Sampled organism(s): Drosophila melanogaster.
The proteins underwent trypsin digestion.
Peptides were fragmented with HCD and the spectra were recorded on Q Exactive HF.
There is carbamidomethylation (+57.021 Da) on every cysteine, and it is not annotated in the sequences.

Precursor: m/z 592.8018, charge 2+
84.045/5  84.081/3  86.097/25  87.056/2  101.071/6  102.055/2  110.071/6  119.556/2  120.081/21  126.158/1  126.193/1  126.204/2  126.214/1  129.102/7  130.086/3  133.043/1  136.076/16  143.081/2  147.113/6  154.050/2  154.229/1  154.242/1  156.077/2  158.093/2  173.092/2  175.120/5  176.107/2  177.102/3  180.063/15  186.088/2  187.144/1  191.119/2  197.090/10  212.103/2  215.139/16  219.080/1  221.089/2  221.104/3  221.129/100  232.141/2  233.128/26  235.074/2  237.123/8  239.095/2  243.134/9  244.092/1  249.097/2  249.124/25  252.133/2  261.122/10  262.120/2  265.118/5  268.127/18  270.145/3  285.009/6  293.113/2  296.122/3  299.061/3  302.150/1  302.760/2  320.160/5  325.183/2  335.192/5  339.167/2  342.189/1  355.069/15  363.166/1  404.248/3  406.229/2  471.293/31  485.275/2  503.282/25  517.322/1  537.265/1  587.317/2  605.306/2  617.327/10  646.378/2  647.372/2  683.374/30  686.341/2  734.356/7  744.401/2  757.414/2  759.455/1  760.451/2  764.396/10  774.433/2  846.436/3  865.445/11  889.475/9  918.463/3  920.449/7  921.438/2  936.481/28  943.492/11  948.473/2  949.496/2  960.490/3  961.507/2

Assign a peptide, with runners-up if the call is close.
1. TFATFNPATSK: 99%

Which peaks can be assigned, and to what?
{"K-NH3 immonium": 84.081, "N immonium": 87.056, "F immonium": 120.081, "y1-H2O": 129.102, "y1-NH3": 130.086, "y1": 147.113, "a2": 221.129, "b2": 249.124, "internal-PAT-H2O": 252.133, "internal-PAT": 270.145, "b3-H2O": 302.150, "b3": 320.160, "y3": 335.192, "internal-TFN": 363.166, "y4": 406.229, "y5-H2O": 485.275, "y5": 503.282, "y6": 617.327, "y7": 764.396, "y8": 865.445, "y9-H2O": 918.463, "y9": 936.481}

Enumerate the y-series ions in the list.
y1, y3, y4, y5, y6, y7, y8 and y9.

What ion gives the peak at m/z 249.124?
Identity of m/z 249.124: b2 - the first 2 residues (TF), charge 1+.